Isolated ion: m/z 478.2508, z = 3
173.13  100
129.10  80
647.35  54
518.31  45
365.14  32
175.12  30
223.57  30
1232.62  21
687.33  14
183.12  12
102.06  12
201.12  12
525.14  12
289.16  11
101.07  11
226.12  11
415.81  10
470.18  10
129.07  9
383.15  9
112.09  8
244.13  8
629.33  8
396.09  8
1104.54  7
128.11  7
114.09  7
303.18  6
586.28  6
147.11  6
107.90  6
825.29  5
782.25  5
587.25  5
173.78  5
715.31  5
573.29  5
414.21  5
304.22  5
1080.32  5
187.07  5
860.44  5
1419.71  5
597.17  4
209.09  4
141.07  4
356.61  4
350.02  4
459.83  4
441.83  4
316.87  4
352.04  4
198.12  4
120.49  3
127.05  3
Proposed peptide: TVKDENVETNKR, 99%
Elemental formula: C58H101N19O23
Precursor error: -0.8 ppm
Share of listed intensity explained: 44%
Cleavages seen: 6 of 11
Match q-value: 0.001
Stretches of unproven order: T1-V2, K3-E5, T9-K11
Peak annotations:
imm E	102.06
imm R-NH3	112.09
a(2)	173.13
y(1)	175.12
b(2)	201.12
int. KD	244.13
y(4)	518.31
b(5)	573.29
y(5)	647.35
b(6)	687.33
y(10)	1232.62

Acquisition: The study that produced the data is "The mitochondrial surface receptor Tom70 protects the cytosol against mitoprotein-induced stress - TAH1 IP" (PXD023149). In terms of species, the sample is from Saccharomyces cerevisiae. Recorded for this sample: material: cell lysate; extract: GFP-Trap immunoprecipitate. Proteins were cut into peptides with trypsin. Analysis was carried out on Q Exactive HF. Fragments with a clear isotope pattern were recalculated as singly charged ions.